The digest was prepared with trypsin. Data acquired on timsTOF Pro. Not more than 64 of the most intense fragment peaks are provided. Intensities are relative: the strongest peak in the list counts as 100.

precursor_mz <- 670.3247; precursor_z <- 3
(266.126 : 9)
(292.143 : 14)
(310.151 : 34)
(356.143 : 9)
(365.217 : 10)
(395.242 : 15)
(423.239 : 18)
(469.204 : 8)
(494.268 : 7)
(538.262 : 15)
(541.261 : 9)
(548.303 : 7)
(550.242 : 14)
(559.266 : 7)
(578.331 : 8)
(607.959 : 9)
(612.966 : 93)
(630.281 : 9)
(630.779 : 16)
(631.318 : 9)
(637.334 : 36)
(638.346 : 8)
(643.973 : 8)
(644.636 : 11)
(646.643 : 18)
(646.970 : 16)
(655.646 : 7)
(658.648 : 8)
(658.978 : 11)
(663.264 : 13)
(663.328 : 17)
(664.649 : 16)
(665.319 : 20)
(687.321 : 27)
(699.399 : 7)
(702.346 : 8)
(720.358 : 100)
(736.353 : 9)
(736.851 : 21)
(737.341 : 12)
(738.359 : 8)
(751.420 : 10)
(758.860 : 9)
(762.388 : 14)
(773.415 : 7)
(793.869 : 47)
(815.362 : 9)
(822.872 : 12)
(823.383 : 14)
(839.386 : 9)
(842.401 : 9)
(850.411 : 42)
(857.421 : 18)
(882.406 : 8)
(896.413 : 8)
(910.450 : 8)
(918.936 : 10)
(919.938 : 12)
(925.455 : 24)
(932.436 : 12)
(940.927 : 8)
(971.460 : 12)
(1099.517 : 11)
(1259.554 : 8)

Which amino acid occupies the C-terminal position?
K (lysine).

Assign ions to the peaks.
365.217 = y3 +FAK; 494.268 = y4 +E; 720.358 = y6 +PE; 857.421 = y7 +H; 971.460 = y8 +N; 1099.517 = y9 +Q; 1259.554 = y10 +C(cam); 630.281 = y10++; 736.353 = y12++ +VL; 793.869 = y13++ +D; 850.411 = y14++ +I; 918.936 = y15++ +H; 612.966 = y15+++; 646.643 = y16+++ +T; 310.151 = b3 +ATH; 423.239 = b4 +I; 538.262 = b5 +D; 637.334 = b6 +V; 910.450 = b8 +LC(cam); 822.872 = b14++; 896.413 = b15++ +F; 702.346 = y6-H2O; 541.261 = y9-H2O++; 292.143 = b3-H2O; 395.242 = a4; 664.649 = parent-NH3+++

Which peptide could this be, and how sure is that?
ATHIDVLC(cam)QNHPEEFAK
Confidence in the match: confident